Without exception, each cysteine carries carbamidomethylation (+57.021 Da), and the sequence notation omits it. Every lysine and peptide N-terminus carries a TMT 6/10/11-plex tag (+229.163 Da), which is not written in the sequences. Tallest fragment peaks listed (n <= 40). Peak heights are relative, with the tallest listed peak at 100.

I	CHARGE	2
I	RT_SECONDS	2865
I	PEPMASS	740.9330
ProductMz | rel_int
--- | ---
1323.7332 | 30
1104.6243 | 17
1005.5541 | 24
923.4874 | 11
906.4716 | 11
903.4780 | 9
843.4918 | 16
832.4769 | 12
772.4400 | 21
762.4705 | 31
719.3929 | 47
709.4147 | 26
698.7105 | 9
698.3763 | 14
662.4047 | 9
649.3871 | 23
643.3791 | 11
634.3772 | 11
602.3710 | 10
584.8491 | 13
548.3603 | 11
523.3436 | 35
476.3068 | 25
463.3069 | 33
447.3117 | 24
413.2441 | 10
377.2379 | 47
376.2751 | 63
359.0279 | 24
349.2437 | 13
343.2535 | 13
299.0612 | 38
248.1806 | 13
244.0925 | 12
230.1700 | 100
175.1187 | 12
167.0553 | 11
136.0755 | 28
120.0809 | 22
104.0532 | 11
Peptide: FVGADIWSK
Conf.: almost certain
Other contenders: none
Explained intensity: 52%
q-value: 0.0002
Protein: Sulfoacetaldehyde acetyltransferase (xsc, A0ABX6NHX6)
Position in protein: 496-504
Measured neutral mass: 1479.851 Da
Order taken from the database: G3-D5
Interpreted peaks:
y1 +K 376.2751
y2 +S 463.3069
y3 +W 649.3871
y4 +I 762.4705
y7 +GAD 1005.5541
y8 +V 1104.6243
b1 +F 377.2379
b2 +V 476.3068
b5 +GAD 719.3929
b6 +I 832.4769
a1 349.2437
internal-GAD 244.0925
imm. F 120.0809
tag ion 230.1700

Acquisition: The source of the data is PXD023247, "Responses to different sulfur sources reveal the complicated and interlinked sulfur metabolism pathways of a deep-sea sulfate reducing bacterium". The sample under study is from Oceanidesulfovibrio marinus. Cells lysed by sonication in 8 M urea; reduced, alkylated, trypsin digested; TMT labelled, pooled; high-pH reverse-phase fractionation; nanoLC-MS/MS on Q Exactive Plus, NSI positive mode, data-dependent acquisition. Experimental condition: run type: fraction series; strain: CS1; material: cells. Proteins were proteolysed with trypsin. MS2 spectra: HCD, acquired on Q Exactive Plus.